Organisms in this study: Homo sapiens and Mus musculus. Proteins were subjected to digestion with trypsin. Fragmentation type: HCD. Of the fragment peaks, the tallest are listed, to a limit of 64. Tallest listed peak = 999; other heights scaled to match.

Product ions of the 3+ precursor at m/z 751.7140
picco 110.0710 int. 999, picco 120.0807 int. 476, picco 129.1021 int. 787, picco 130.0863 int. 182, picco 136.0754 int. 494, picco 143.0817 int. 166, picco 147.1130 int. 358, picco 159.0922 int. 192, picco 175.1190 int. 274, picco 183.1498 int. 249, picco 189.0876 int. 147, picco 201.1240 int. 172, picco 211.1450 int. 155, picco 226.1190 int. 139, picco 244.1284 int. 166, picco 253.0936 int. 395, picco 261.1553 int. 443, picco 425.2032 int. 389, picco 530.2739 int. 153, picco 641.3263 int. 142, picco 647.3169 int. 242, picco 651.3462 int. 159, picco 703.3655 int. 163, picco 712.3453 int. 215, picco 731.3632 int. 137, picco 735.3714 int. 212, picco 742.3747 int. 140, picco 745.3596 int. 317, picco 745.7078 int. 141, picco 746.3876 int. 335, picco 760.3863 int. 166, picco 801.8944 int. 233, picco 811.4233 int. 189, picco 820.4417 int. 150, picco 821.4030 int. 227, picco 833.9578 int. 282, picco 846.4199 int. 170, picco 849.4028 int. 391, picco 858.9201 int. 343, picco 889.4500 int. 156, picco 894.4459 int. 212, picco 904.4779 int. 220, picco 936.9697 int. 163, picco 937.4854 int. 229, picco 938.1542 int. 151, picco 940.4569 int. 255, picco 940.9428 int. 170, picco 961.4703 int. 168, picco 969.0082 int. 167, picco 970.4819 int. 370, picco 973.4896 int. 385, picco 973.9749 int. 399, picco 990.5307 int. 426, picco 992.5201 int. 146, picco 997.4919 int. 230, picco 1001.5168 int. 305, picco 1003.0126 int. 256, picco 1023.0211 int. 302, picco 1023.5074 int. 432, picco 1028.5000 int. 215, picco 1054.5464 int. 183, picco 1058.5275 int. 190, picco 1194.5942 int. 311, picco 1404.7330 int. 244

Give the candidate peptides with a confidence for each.
HDKPSFHPLSDDLINYINK
Est. probability: 99%

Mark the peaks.
110.0710 [H immonium], 120.0807 [F immonium], 129.1021 [y1-H2O], 130.0863 [y1-NH3], 136.0754 [Y immonium], 147.1130 [y1], 183.1498 [internal-PL-CO], 201.1240 [internal-LS], 211.1450 [internal-PL], 244.1284 [y2-NH3], 253.0936 [b2], 261.1553 [y2], 425.2032 [b7++], 530.2739 [b9++], 651.3462 [y5], 712.3453 [b6], 745.3596 [b13++], 745.7078 [p-H2O+++], 801.8944 [b14++], 821.4030 [a7], 849.4028 [b7], 858.9201 [b15++], 936.9697 [y16++], 940.4569 [b16++], 992.5201 [y17-NH3++], 1058.5275 [y18++], 1194.5942 [y10], 1404.7330 [y12]

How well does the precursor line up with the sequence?
With a calculated m/z of 751.7148, the error comes to -1.1 ppm.

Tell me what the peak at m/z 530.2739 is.
Ion b9++ is the peak at m/z 530.2739: the first 9 residues (HDKPSFHPL), charge 2+.

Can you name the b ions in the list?
b2, b6, b7, b9, b13, b14, b15 and b16.